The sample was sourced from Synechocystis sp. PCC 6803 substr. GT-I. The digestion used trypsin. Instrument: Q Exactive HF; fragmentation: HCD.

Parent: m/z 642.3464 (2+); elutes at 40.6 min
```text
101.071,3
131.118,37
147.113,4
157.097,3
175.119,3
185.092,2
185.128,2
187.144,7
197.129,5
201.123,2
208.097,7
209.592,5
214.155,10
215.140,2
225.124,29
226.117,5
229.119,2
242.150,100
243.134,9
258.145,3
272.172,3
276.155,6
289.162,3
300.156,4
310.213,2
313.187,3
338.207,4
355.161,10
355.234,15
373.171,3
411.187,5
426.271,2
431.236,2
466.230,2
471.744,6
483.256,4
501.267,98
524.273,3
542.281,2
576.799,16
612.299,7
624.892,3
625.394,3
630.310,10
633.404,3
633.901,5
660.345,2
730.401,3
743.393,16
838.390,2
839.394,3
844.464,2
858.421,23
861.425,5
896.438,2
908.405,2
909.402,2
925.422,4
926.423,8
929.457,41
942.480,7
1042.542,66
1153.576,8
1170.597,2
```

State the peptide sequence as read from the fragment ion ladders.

Converting the precursor at m/z 642.3464 (2+) to neutral mass gives 1282.678 Da.

y ions, from the C-terminus, starting at water plus a proton (19.018):
y1 147.113: +128.095 = K
y2 276.155: +129.042 = E
y4 501.267: +225.112 = a gap that could be P + Q
y5 630.310: +129.043 = E
y6 743.393: +113.083 = L/I
y7 858.421: +115.028 = D
y8 929.457: +71.036 = A
y9 1042.542: +113.085 = L/I
y10 1170.597: +128.055 = Q
From the final y ion to the full peptide (MH+): 113.09 = L/I

Beginning at a proton (1.007), read the b ions from the N-terminus:
b2 242.150: +241.143 = a gap that could be L/I + Q
b3 355.234: +113.084 = L/I
b4 426.271: +71.037 = A

Combined: LQLADLE(225.112 Da)EK. These steps give only the mass of each gap. Read L as L or I.

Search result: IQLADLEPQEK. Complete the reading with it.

PQ accounts for the 225.112 gap (calc. 225.111).
Its calculated mass is 1282.677 Da, and the precursor gives 1282.678.

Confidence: 99%
Assignments: 147.113 (y1); 276.155 (y2); 501.267 (y4); 630.310 (y5); 743.393 (y6); 858.421 (y7); 929.457 (y8); 1042.542 (y9); 1170.597 (y10); 242.150 (b2); 355.234 (b3); 426.271 (b4); 258.145 (y2-H2O); 483.256 (y4-H2O); 612.299 (y5-H2O); 1153.576 (y10-NH3); 576.799 (y10-H2O^2+); 225.124 (b2-NH3); 338.207 (b3-NH3); 524.273 (b5-NH3); 214.155 (a2); 185.128 (int. LA); 201.123 (int. DL-CO); 215.140 (int. LE-CO); 226.117 (int. PQ); 229.119 (int. DL); 243.134 (int. LE); 300.156 (int. LAD); 313.187 (int. QLA); 355.161 (int. EPQ); 101.071 (Q immonium)